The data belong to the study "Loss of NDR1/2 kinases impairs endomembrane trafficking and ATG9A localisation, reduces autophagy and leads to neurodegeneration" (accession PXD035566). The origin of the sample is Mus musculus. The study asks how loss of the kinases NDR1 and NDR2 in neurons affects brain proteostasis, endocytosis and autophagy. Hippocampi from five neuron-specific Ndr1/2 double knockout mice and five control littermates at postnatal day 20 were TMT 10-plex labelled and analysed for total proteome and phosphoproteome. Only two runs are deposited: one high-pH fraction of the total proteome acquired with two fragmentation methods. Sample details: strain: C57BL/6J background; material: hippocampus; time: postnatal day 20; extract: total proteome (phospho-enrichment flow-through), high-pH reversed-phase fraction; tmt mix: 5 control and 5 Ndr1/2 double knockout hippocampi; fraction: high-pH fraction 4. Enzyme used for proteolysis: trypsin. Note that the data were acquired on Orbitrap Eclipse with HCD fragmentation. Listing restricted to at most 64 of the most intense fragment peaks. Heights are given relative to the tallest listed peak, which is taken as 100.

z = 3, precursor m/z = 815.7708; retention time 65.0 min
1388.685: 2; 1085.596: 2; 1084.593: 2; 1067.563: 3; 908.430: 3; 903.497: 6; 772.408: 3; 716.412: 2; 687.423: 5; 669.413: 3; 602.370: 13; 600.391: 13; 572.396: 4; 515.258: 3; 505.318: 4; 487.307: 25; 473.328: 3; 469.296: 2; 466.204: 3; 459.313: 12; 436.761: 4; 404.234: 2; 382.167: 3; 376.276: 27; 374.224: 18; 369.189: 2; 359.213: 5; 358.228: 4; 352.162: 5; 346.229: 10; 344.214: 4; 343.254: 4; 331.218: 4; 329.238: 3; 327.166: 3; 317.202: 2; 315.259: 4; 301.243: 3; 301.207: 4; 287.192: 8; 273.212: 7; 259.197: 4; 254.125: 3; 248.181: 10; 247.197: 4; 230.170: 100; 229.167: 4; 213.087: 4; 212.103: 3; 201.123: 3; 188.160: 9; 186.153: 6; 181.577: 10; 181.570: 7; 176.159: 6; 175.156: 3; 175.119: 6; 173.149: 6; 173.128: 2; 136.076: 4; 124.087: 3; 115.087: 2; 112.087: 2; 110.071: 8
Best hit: [+229.1629]-GSLISTDSGNSLPDRNPEK[+229.1629]
Probability: 99%
Competing matches: nothing close
Molecular formula: C97[13C]8H175N27[15N]2O37; Precursor mass error: -0.3 ppm; Protein: Dedicator of cytokinesis protein 9 (Dock9, Q8BIK4); Residues: 1263-1281; Protein's organism: Mus musculus; Measured neutral mass: 2444.291 Da
Annotated peaks:
y1 376.276
y2 505.318
y3 602.370
y4 716.412
y5²⁺ 436.761
y7 1084.593
b1 287.192
b2 374.224
b3 487.307
b4 600.391
b5 687.423
b7 903.497
y7-NH3 1067.563
b3-H2O 469.296
b5-H2O 669.413
a1 259.197
a2 346.229
a3 459.313
a4 572.396
int(PDR) 369.189
imm R-NH3 112.087
intact tag 230.170
y7 iso1 1085.596